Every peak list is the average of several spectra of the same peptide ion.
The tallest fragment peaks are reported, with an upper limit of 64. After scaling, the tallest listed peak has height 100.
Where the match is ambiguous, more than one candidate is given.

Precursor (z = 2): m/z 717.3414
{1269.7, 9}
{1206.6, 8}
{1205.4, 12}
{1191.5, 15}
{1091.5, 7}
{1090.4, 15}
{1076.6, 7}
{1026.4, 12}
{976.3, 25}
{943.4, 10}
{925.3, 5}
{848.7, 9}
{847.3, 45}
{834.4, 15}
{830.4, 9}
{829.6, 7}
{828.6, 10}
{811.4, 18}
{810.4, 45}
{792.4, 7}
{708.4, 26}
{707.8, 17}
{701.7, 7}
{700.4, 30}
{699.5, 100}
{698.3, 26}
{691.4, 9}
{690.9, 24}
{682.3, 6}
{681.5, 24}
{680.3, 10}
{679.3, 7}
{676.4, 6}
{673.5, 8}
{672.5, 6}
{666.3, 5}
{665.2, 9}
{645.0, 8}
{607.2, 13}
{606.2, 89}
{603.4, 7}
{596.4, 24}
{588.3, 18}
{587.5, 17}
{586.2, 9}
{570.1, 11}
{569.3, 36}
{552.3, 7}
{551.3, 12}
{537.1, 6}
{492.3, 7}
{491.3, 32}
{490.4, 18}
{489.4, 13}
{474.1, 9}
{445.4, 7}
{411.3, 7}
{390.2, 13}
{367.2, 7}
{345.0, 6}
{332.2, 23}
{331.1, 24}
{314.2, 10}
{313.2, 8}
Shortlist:
1. ELTNEQLDTNEK - firm, 99%
Calculated mass: 1432.6682 Da; Explained intensity: 46%; Protein match: Protein arginine N-methyltransferase 2 (rmt2, Q10170); Residues: 128-139; Stretches of unproven order: E1-L2, Q6-L7, N10-K12
Explained peaks: y5+ = 606.2, b7-H2O+ = 810.4, y7+ = 847.3, b5-H2O+ = 569.3, y4+ = 491.3, b6-NH3+ = 698.3, parent-H2O++ = 708.4, y8+ = 976.3, y10++ = 596.4, b7-H2O+ iso1 = 811.4, y9+ = 1090.4, y10+ = 1191.5, y5+ iso1 = 607.2, y3+ = 390.2, b9-H2O+ = 1026.4, b8+ = 943.4, y7-NH3+ = 830.4, y4-NH3+ = 474.1, y9+ iso1 = 1091.5, y4+ iso1 = 492.3, b8-H2O+ = 925.3

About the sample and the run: The sample was sourced from Schizosaccharomyces pombe. For these spectra the fragmentation method was CID. Fragments were measured at unit resolution, so match them within 0.5 m/z.